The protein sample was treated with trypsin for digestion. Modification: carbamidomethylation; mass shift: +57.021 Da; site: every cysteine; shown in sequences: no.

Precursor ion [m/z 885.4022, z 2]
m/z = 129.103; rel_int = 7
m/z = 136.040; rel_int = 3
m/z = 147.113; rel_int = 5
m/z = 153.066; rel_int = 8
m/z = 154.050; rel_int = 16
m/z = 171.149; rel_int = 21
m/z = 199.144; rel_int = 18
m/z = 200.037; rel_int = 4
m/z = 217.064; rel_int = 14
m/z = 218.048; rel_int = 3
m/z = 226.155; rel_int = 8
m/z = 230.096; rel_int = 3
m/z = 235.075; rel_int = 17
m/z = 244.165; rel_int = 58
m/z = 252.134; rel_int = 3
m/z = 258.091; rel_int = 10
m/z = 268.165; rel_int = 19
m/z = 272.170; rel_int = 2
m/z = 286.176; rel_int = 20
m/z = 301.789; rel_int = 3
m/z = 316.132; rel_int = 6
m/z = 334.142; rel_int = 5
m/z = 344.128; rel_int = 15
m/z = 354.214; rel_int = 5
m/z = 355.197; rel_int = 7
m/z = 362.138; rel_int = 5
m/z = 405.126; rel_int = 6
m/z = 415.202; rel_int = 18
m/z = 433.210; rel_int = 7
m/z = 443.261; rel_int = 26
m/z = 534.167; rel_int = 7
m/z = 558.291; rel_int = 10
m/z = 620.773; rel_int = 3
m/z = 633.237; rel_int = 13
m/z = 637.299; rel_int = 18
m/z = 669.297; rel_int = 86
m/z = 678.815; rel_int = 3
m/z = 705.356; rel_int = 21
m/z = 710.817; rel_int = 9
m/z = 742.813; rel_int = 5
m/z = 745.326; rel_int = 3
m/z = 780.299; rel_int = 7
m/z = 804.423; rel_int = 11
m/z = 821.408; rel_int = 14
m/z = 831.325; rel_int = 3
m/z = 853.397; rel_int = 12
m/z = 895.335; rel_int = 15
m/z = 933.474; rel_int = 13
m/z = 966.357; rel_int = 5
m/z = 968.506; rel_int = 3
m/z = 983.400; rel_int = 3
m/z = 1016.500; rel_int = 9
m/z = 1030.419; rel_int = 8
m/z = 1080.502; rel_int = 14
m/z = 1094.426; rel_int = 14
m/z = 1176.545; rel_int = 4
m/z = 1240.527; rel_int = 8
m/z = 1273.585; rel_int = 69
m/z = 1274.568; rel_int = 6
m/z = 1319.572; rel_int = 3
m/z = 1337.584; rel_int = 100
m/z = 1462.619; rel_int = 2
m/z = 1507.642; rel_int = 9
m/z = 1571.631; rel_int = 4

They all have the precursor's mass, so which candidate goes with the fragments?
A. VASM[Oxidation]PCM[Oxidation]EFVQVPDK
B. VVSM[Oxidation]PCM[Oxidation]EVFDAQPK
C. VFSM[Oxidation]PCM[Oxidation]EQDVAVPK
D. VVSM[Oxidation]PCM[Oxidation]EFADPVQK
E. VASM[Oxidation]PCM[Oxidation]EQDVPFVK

Select B (VVSM[Oxidation]PCM[Oxidation]EVFDAQPK).

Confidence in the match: 0.99
Assigned peaks: 129.10 (y1-18), 147.11 (y1), 171.15 (a2), 199.14 (b2), 217.06 (internal SM[Oxidation]-18), 226.16 (y2-18), 230.10 (internal PC-28), 235.08 (internal SM[Oxidation]), 244.17 (y2), 258.09 (internal PC), 268.17 (b3-18), 286.18 (b3), 316.13 (internal VSM[Oxidation]-18), 334.14 (internal VSM[Oxidation]), 354.21 (y3-18), 355.20 (y3-17), 405.13 (internal M[Oxidation]PC), 415.20 (b4-18), 433.21 (b4), 443.26 (y4), 534.17 (internal PCM[Oxidation]E), 558.29 (y5), 620.77 (y10^2), 633.24 (internal PCM[Oxidation]EV), 637.30 (y11-64^2), 669.30 (y11^2), 705.36 (y6), 710.82 (y12-64^2), 742.81 (y12^2), 804.42 (y7), 853.40 (parent-64^2), 933.47 (y8), 1016.50 (y9-64), 1080.50 (y9), 1240.53 (y10), 1273.59 (y11-64), 1319.57 (y11-18), 1337.58 (y11)